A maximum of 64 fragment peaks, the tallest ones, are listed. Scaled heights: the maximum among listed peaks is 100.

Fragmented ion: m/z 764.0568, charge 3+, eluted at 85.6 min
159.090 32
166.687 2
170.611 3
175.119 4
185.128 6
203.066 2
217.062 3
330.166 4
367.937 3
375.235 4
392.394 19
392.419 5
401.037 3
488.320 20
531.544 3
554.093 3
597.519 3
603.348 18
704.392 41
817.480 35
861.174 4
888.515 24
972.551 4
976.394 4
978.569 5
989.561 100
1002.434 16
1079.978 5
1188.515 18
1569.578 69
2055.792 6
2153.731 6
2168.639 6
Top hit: ALSDEDKENWITALTDLISR
Confidence: 99%
Not ruled out: none
Formula: C99H160N26O36
Monoisotopic mass: 2289.1489 Da
Explained intensity: 67%
Order taken from the database: A1-L2, S3-N9, I18-S19
Peak labels:
| m/z | ion |
|---|---|
| 159.090 | W immonium |
| 175.119 | y(1) |
| 185.128 | b(2) |
| 203.066 | internal-SD |
| 330.166 | internal-LTD |
| 375.235 | y(3) |
| 488.320 | y(4) |
| 603.348 | y(5) |
| 704.392 | y(6) |
| 817.480 | y(7) |
| 888.515 | y(8) |
| 989.561 | y(9) |
| 1002.434 | b(9) |
| 1188.515 | b(10) |

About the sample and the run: Species sampled: Schistosoma mansoni. Recorded for this sample: material: esophageal fragment; time: adult, 45 days after mouse infection. Enzyme: trypsin.